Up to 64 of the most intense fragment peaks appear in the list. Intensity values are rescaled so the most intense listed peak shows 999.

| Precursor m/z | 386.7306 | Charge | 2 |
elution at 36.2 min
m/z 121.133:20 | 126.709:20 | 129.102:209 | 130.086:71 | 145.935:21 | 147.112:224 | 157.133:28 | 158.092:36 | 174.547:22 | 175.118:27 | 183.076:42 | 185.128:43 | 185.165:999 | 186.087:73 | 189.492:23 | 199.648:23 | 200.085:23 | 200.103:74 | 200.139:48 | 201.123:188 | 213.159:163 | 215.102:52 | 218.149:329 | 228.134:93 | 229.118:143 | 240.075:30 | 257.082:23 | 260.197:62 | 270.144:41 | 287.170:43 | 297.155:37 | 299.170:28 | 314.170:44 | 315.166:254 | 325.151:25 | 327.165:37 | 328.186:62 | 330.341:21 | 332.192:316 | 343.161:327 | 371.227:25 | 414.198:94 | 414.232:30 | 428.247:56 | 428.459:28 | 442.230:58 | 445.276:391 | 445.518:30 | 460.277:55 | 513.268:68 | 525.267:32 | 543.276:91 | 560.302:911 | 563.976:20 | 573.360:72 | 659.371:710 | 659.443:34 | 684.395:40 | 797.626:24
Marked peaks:
147.112,y1
218.149,y2
332.192,y3
445.276,y4
560.302,y5
659.371,y6
213.159,b2
328.186,b3
129.102,y1-H2O
130.086,y1-NH3
200.139,y2-H2O
201.123,y2-NH3
315.166,y3-NH3
428.247,y4-NH3
543.276,y5-NH3
185.165,a2
158.092,internal NA-CO
186.087,internal NA
215.102,internal VD
228.134,internal LN
229.118,internal DL
299.170,internal LNA
343.161,internal DLN
414.198,internal DLNA
442.230,internal VDLN
Proposed peptide: IVDLNAK
ID confidence: 0.75
Alternatives: IVDGQLK (0.20)

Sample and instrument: The sample is from Marchantia polymorpha. Digestion: trypsin. For these measurements the instrument was Orbitrap Exploris 480 and fragmentation was done by HCD.